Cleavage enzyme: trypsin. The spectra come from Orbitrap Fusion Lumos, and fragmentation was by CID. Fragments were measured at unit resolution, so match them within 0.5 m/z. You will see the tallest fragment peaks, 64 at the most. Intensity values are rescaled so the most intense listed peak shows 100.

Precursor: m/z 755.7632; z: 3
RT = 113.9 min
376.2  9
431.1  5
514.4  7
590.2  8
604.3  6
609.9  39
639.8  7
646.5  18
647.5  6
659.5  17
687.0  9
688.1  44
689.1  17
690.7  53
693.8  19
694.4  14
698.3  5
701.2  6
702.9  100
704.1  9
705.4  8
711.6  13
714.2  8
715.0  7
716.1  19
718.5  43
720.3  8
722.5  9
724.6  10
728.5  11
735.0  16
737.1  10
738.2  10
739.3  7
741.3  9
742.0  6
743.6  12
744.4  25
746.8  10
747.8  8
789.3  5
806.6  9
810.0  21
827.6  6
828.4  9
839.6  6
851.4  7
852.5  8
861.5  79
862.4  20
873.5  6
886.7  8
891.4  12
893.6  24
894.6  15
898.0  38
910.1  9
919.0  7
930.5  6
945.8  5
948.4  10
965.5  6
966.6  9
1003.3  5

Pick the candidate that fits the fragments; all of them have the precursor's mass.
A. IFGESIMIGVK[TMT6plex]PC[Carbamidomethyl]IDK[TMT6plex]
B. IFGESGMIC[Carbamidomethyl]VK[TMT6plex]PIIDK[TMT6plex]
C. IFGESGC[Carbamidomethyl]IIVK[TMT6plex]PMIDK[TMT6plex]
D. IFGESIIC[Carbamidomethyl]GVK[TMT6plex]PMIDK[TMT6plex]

IFGESIMIGVK[TMT6plex]PC[Carbamidomethyl]IDK[TMT6plex] (A).

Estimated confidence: confident
Ions assigned: y1 (376.2), y3 (604.3), y5 (861.5), y6++ (609.9), y7++ (659.5), y8++ (688.1), y9++ (744.4), y10++ (810.0), y12++ (910.1), y14++ (1003.3), y15+++ (718.5), b8 (891.4), b9 (948.4), b11++ (702.9), b8-H2O (873.5), b9-H2O (930.5), y5 isotope (862.4)